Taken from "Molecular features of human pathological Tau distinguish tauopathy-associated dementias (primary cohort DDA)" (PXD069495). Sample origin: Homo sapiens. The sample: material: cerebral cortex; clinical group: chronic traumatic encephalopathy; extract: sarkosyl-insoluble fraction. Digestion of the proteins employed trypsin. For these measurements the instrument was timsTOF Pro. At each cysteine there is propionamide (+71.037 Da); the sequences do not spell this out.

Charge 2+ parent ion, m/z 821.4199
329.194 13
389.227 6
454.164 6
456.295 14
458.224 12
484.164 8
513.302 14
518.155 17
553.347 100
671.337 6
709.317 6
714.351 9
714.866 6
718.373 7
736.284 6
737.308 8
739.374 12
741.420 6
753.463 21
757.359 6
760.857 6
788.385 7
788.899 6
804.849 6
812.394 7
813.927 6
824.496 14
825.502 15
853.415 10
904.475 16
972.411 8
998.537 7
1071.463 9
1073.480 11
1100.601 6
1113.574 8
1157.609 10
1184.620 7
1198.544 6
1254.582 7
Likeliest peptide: TLNEADCATVPPAIR [99%]
Molecular formula: C69H116N20O24S
Bonds covered: 8 of 14
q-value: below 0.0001
Protein: Succinate dehydrogenase [ubiquinone] flavoprotein subunit, mitochondrial (SDHA, P31040)
Protein positions: 648-662
Organism: Homo sapiens
Neutral mass: 1640.825 Da
Order not fixed by the main ion series: T1-L2, N3-E4, T9-V10, P12-R15
Peak assignments: {"456.295": "y4", "458.224": "b4", "553.347": "y5", "714.351": "y13^2", "753.463": "y7", "824.496": "y8", "972.411": "b9-H2O", "998.537": "y9", "1113.574": "y10", "1184.620": "y11"}
Probable second peptide in the scan: GM[Oxidation]YDGPVYEVPATPK, 2+, precursor 820.39. Ions: y5 513.302, y7 741.420, y8 904.475, y10 1100.601